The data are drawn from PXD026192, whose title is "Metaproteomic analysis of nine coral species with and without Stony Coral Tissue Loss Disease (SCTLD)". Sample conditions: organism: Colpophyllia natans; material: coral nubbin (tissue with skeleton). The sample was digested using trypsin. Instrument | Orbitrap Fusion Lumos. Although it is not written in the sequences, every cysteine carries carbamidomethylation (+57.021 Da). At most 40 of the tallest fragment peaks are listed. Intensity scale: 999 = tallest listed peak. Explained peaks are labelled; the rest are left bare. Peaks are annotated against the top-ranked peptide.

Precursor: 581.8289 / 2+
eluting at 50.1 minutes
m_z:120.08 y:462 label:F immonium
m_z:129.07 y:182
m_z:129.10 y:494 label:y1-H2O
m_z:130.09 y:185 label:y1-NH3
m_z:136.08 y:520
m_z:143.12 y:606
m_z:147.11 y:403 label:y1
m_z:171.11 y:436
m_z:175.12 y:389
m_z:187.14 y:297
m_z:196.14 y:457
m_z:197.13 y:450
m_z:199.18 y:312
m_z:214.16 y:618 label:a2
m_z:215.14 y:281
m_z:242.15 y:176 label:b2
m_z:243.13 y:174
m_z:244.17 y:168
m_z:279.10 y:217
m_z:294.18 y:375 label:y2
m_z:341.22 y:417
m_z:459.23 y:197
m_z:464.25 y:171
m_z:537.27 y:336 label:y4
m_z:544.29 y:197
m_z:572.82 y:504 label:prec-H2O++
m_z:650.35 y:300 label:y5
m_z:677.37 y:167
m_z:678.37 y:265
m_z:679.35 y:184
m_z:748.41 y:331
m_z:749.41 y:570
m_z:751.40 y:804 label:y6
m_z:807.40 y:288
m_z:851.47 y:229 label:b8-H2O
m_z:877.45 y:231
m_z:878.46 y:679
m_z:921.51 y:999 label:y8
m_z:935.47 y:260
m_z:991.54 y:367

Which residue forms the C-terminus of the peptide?
The residue is lysine (K).

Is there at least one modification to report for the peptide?
The answer is no.

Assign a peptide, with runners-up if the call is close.
QIGLTLNEFK - 0.99

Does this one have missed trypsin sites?
None.